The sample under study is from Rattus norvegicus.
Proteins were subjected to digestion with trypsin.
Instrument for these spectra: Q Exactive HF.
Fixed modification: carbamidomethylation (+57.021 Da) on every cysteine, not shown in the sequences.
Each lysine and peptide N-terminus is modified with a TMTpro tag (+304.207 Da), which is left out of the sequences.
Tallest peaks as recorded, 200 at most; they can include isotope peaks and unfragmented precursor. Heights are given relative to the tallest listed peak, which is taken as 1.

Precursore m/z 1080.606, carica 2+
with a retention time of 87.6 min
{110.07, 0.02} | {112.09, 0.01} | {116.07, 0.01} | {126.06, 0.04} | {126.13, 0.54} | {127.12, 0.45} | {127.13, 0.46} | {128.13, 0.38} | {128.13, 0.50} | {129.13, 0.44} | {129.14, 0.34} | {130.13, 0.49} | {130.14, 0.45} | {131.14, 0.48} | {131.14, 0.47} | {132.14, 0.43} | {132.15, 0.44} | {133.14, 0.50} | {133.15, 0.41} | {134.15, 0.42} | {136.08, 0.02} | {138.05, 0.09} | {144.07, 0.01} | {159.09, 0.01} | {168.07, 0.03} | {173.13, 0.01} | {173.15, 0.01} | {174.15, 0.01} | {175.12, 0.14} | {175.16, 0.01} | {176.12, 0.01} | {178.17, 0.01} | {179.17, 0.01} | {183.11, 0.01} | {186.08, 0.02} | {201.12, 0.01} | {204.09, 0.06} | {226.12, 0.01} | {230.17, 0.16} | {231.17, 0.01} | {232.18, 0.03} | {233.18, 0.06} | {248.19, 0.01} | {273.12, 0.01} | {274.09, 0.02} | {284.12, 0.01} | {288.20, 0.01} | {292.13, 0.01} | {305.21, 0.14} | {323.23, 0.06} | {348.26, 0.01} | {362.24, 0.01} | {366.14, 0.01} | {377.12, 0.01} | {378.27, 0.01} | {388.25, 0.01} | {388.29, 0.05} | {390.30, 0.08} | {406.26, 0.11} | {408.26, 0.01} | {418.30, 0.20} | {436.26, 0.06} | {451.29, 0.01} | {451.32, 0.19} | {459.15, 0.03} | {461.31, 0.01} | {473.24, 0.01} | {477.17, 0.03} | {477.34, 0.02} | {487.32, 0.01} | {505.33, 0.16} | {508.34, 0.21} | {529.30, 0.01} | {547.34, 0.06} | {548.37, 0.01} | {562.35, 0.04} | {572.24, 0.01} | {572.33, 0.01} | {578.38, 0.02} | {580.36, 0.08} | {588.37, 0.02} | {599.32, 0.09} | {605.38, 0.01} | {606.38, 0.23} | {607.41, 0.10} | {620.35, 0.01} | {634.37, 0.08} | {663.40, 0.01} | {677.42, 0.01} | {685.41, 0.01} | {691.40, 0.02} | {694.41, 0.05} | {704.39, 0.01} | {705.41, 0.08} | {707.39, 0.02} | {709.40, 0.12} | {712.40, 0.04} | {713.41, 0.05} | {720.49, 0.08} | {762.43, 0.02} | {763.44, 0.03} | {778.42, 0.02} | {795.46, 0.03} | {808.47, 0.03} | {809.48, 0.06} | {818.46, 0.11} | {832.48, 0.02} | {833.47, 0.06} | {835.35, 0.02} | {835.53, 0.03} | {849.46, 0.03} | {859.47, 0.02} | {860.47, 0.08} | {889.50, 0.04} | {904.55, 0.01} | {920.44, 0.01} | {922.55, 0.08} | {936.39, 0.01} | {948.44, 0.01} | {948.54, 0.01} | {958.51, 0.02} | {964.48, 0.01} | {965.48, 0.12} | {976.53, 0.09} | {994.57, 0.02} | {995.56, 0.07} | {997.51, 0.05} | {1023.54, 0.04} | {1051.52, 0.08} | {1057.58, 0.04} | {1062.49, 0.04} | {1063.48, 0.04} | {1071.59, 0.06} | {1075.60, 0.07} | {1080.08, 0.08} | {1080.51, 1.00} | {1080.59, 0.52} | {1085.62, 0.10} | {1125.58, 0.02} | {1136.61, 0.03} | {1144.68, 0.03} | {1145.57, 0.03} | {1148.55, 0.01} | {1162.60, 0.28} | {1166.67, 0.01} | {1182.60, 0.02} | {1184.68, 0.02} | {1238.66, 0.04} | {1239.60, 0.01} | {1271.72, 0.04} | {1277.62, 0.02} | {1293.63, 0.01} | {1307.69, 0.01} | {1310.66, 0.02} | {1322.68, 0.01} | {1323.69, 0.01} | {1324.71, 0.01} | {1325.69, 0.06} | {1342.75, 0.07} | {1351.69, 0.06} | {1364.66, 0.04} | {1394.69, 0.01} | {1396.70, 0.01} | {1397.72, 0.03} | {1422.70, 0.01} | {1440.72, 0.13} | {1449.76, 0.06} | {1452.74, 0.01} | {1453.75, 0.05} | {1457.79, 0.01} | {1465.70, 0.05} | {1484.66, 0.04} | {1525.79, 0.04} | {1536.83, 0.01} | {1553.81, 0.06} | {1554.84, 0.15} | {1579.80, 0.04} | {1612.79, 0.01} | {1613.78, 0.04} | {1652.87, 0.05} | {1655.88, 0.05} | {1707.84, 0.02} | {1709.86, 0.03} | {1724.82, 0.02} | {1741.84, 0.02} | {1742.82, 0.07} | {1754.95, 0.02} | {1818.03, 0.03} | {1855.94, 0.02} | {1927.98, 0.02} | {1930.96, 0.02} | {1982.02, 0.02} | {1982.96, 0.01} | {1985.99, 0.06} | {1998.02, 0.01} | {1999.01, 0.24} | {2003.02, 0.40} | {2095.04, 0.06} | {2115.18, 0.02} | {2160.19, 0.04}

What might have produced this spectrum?
1. TVTPDASVYSDIVGK (confident)

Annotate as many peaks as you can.
126.13,reporter
128.13,reporter
133.14,reporter
130.13,reporter
131.14,reporter
131.14,reporter
127.13,reporter
130.14,reporter
127.12,reporter
129.13,reporter
132.15,reporter
132.14,reporter
134.15,reporter
133.15,reporter
128.13,reporter
129.14,reporter
606.38,b_3
508.34,y_2
451.32,y_1
505.33,b_2
1554.84,y_12
305.21,cleaved tag
1440.72,b_11
818.46,b_5
406.26,b_1
1085.62,y_7
607.41,y_3
976.53,b_7
720.49,y_4
922.55,y_6
1342.75,y_10
1075.60,b_8
1325.69,b_10
1553.81,b_12
1071.59,parent-H2O^2+
1655.88,y_13
1652.87,b_13
889.50,b_6
1238.66,b_9
1057.58,b_8-H2O
2160.19,parent
1271.72,y_9
835.53,y_5
477.34,a_2
136.08,Y immonium
1184.68,y_8
588.37,b_3-H2O
578.38,a_3
1754.95,y_14
958.51,b_7-H2O
1166.67,y_8-H2O
1457.79,y_11
487.32,b_2-H2O
378.27,a_1
284.12,internal PDA
1422.70,b_11-H2O
1536.83,y_12-H2O
948.54,a_7
904.55,y_6-H2O

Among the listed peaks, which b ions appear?
b1, b2, b3, b5, b6, b7, b8, b9, b10, b11, b12 and b13.

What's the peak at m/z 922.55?
The peak at m/z 922.55 is the ion y_6, which here means the last 6 residues (SDIVGK), charge 1+.

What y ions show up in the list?
y1, y2, y3, y4, y5, y6, y7, y8, y9, y10, y11, y12, y13 and y14.

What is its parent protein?
TBC1 domain family member 24 (Tbc1d24, A0A0G2K5B0), residues 66 to 80.